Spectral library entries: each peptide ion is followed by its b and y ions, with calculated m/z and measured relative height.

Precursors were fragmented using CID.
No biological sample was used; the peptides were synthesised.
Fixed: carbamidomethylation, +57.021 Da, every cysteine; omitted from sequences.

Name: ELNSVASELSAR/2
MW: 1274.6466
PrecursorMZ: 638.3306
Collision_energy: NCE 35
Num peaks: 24
243.134 16 b2
246.156 60 y2
333.188 194 y3
357.177 16 b3
367.196 1 y7(2+)
416.730 1 y8(2+)
444.209 29 b4
446.272 153 y4
460.246 1 y9(2+)
517.267 41 y10(2+)
543.277 238 b5
573.809 10 y11(2+)
575.315 96 y5
614.314 83 b6
662.347 325 y6
701.346 14 b7
733.384 999 y7
830.389 36 b8
832.452 121 y8
919.484 75 y9
943.473 68 b9
1030.505 52 b10
1033.527 103 y10
1101.542 12 b11

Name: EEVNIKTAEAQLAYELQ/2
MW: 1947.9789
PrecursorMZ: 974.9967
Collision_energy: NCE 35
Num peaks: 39
358.161 24 b3
389.203 91 y3
443.237 2 b8(2+)
472.204 35 b4
543.277 12 b10(2+)
552.266 404 y4
585.288 210 b5
607.307 12 b11(2+)
623.304 236 y5
663.849 35 b12(2+)
699.367 100 b13(2+)
713.383 42 b6
736.388 426 y6
739.398 21 y13(2+)
780.899 179 b14(2+)
796.420 149 y14(2+)
814.430 127 b7
845.420 949 b15(2+)
845.954 949 y15(2+)
864.446 413 y7
885.468 235 b8
901.962 999 b16(2+)
910.475 27 y16(2+)
935.483 367 y8
1014.510 356 b9
1064.526 148 y9
1085.547 371 b10
1135.563 62 y10
1213.606 462 b11
1236.611 128 y11
1326.690 504 b12
1364.706 269 y12
1397.727 609 b13
1477.790 47 y13
1560.790 368 b14
1591.833 47 y14
1689.833 240 b15
1690.901 255 y15
1802.917 80 b16

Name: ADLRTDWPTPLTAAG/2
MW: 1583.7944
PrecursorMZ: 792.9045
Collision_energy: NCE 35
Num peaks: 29
300.155 1 b3
319.161 26 y4
432.245 2 y5
456.257 19 b4
478.235 2 b8(2+)
528.759 5 b9(2+)
529.298 190 y6
557.304 9 b5
577.285 20 b10(2+)
630.346 23 y7
633.828 29 b11(2+)
643.330 7 y12(2+)
672.331 116 b6
684.351 79 b12(2+)
719.870 418 b13(2+)
727.398 241 y8
755.388 999 b14(2+)
757.386 55 y14(2+)
858.410 350 b7
913.478 83 y9
955.463 26 b8
1028.505 7 y10
1056.511 364 b9
1129.552 16 y11
1153.564 2 b10
1266.648 101 b11
1285.654 3 y12
1367.695 37 b12
1438.733 6 b13

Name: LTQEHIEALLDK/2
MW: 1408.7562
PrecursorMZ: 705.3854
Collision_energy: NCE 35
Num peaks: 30
215.139 21 b2
262.140 268 y2
343.198 47 b3
375.224 334 y3
401.239 2 y7(2+)
426.217 7 b7(2+)
461.735 13 b8(2+)
469.769 143 y8(2+)
472.240 104 b4
488.308 230 y4
518.277 25 b9(2+)
534.290 29 y9(2+)
559.345 526 y5
574.819 9 b10(2+)
598.320 458 y10(2+)
609.299 369 b5
632.333 43 b11(2+)
648.843 997 y11(2+)
688.388 859 y6
722.383 337 b6
801.472 582 y7
851.426 364 b7
922.463 330 b8
938.531 999 y8
1035.547 607 b9
1067.573 522 y9
1148.631 376 b10
1195.632 217 y10
1263.658 403 b11
1296.679 14 y11

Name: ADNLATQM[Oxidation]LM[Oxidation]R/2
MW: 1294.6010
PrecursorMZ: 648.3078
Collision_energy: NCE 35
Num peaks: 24
175.119 1 y1
187.071 5 b2
301.114 142 b3
322.154 124 y2
406.194 8 y6(2+)
414.198 215 b4
435.238 138 y3
441.712 17 y7(2+)
485.235 272 b5
498.254 45 y8(2+)
555.276 180 y9(2+)
582.274 300 y4
586.283 94 b6
612.789 22 y10(2+)
710.332 372 y5
714.342 67 b7
811.380 999 y6
861.377 47 b8
882.417 906 y7
974.461 72 b9
995.501 88 y8
1109.544 5 y9
1121.497 129 b10
1224.571 1 y10

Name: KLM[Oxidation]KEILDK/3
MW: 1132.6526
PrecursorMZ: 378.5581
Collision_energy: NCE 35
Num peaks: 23
147.113 74 y1
188.116 2 y3(2+)
195.114 7 b3(2+)
242.186 5 b2
244.658 19 y4(2+)
259.162 6 b4(2+)
262.140 57 y2
309.179 6 y5(2+)
323.683 31 b5(2+)
373.226 999 y6(2+)
375.224 5 y3
389.222 18 b3
436.767 12 b7(2+)
446.744 44 y7(2+)
488.308 69 y4
494.281 135 b8(2+)
503.286 211 y8(2+)
517.317 40 b4
617.350 14 y5
646.359 4 b5
745.445 7 y6
759.443 2 b6
872.527 1 b7

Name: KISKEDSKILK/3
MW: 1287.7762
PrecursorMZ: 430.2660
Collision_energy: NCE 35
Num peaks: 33
147.113 58 y1
165.113 1 b3(2+)
187.144 4 y3(2+)
229.160 2 b4(2+)
242.186 43 b2
251.192 4 y4(2+)
260.197 33 y2
293.682 21 b5(2+)
294.708 891 y5(2+)
329.218 30 b3
351.195 155 b6(2+)
352.221 117 y6(2+)
373.281 84 y3
394.711 12 b7(2+)
416.742 46 y7(2+)
457.313 36 b4
458.759 60 b8(2+)
480.790 38 y8(2+)
501.376 26 y4
515.301 258 b9(2+)
524.306 631 y9(2+)
571.843 420 b10(2+)
580.848 999 y10(2+)
586.356 23 b5
588.408 195 y5
701.383 181 b6
703.435 40 y6
788.415 18 b7
832.477 37 y7
916.510 8 b8
960.572 5 y8
1029.594 1 b9
1047.604 1 y9

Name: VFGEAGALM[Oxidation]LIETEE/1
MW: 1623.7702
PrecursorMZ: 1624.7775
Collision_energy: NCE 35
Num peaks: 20
507.193 26 y4
561.267 9 b6
620.277 3 y5
632.304 10 b7
733.361 48 y6
745.388 50 b8
880.397 98 y7
892.423 89 b9
993.481 135 y8
1005.507 467 b10
1064.518 16 y9
1118.591 999 b11
1121.539 96 y10
1192.577 111 y11
1247.634 557 b12
1321.619 13 y12
1348.682 279 b13
1378.641 265 y13
1477.724 635 b14
1525.709 50 y14

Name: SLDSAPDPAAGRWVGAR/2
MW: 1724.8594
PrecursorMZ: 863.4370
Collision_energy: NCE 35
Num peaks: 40
303.178 7 y3
316.150 2 b3
402.246 6 y4
403.182 6 b4
436.746 9 y8(2+)
472.265 6 y9(2+)
474.219 26 b5
520.791 999 y10(2+)
569.778 6 b12(2+)
571.272 8 b6
578.305 3 y11(2+)
588.325 26 y5
626.831 14 y12(2+)
662.349 20 y13(2+)
662.818 20 b13(2+)
686.299 17 b7
705.865 294 y14(2+)
712.352 7 b14(2+)
740.863 6 b15(2+)
744.426 10 y6
763.379 26 y15(2+)
776.381 21 b16(2+)
783.352 10 b8
801.448 29 y7
854.389 322 b9
872.485 3 y8
925.426 6 b10
943.522 3 y9
1040.575 119 y10
1138.549 8 b12
1155.602 3 y11
1252.655 8 y12
1323.692 1 y13
1324.628 3 b13
1410.724 2 y14
1423.696 7 b14
1480.718 4 b15
1525.751 1 y15
1551.755 18 b16
1638.835 1 y16

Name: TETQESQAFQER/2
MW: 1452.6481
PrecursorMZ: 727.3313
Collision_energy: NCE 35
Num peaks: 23
231.098 79 b2
304.162 191 y2
389.696 3 y6(2+)
432.220 598 y3
433.212 106 y7(2+)
460.204 60 b4
497.733 4 y8(2+)
579.289 727 y4
589.246 296 b5
650.326 743 y5
676.278 87 b6
676.807 87 y11(2+)
778.384 347 y6
804.337 183 b7
865.416 999 y7
875.374 277 b8
994.459 621 y8
1022.443 258 b9
1122.517 203 y9
1150.501 144 b10
1223.565 198 y10
1279.544 101 b11
1352.608 1 y11

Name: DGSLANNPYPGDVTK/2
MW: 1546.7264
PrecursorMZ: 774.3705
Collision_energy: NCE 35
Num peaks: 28
248.160 27 y2
260.088 16 b3
347.229 39 y3
373.172 19 b4
390.200 1 y7(2+)
444.209 68 b5
462.256 23 y4
519.277 61 y5
552.770 7 y10(2+)
558.252 38 b6
588.288 18 y11(2+)
616.330 999 y6
644.830 94 y12(2+)
672.295 194 b7
688.346 41 y13(2+)
716.857 23 y14(2+)
779.393 9 y7
876.446 865 y8
932.411 324 b9
990.489 279 y9
1029.464 24 b10
1086.485 18 b11
1104.532 285 y10
1175.569 177 y11
1201.512 35 b12
1288.653 8 y12
1300.580 51 b13
1401.628 45 b14

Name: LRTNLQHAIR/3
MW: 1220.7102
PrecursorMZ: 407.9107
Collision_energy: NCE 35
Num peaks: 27
175.119 82 y1
180.124 2 y3(2+)
186.124 1 b3(2+)
243.145 17 b4(2+)
248.653 371 y4(2+)
270.192 36 b2
288.203 145 y2
299.687 200 b5(2+)
312.682 18 y5(2+)
359.240 603 y3
363.716 64 b6(2+)
369.224 27 y6(2+)
371.240 18 b3
426.246 6 y7(2+)
432.246 267 b7(2+)
467.764 204 b8(2+)
476.770 58 y8(2+)
485.283 307 b4
496.299 999 y4
524.307 61 b9(2+)
554.820 152 y9(2+)
598.367 285 b5
624.358 100 y5
726.426 330 b6
737.442 6 y6
851.485 1 y7
863.485 1 b7

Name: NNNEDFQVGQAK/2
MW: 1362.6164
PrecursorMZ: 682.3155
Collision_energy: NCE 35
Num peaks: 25
218.150 146 y2
229.093 94 b2
315.682 6 y6(2+)
343.136 52 b3
346.208 61 y3
389.216 5 y7(2+)
403.230 999 y4
446.730 25 y8(2+)
472.179 149 b4
502.298 544 y5
511.251 11 y9(2+)
568.273 133 y10(2+)
587.206 184 b5
625.294 123 y11(2+)
630.357 323 y6
734.274 77 b6
777.425 247 y7
862.333 143 b7
892.452 365 y8
961.401 313 b8
1018.422 32 b9
1021.495 259 y9
1135.538 247 y10
1146.481 153 b10
1217.518 78 b11